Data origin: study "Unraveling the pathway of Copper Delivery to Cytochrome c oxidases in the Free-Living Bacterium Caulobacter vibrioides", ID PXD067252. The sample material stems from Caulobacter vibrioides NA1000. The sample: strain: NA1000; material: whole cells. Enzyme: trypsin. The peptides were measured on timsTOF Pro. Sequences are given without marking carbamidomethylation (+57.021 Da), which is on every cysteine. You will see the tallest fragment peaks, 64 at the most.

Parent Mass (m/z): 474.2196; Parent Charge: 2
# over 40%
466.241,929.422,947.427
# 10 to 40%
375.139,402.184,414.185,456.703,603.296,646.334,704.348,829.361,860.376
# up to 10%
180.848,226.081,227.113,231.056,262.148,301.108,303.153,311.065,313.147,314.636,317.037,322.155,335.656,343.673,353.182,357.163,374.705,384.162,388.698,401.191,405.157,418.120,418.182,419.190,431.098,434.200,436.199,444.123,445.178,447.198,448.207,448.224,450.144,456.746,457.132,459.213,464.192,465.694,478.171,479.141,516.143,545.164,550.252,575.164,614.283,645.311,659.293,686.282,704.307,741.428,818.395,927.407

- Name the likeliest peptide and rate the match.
  ENTHGFSR 0.99

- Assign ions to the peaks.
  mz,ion
226.08,b2-H2O+
262.15,y2+
343.67,y6-H2O++
401.19,y7-NH3++
448.22,y4-H2O+
464.19,b4-H2O+
466.24,y4+
603.30,y5+
686.28,b6+
704.35,y6+
818.40,y7+
947.43,precursor+

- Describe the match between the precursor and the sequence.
  A theoretical m/z of 474.2201 puts the error at -1.1 ppm.

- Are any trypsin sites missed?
  Zero missed sites.